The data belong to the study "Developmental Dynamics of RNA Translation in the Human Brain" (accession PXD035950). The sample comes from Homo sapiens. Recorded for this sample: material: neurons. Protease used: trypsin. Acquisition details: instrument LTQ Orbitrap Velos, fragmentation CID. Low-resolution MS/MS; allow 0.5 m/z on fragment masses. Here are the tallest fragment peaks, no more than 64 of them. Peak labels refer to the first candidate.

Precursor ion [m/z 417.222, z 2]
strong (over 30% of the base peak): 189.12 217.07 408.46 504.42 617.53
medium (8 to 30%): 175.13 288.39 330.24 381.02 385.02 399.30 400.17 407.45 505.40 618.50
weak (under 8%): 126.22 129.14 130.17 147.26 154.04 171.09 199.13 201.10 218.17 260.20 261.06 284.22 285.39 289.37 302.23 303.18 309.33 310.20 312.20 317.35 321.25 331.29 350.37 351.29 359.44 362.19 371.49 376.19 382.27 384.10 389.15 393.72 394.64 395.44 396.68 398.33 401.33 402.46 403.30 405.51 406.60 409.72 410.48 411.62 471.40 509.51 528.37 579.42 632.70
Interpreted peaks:
175.13: y1
288.39: y2
504.42: y4
617.53: y5
217.07: b2
330.24: b3
199.13: b2-H2O
312.20: b3-H2O
528.37: b5-H2O
189.12: a2
302.23: a3
399.30: b4-H2O or y3-H2O
408.46: precursor-H2O 2+
505.40: y4 isotope
618.50: y5 isotope
Best candidate: SEISELR (confidence 60%); alternatively something unlisted (confidence 40%)
Precursor neutral mass: 832.429 Da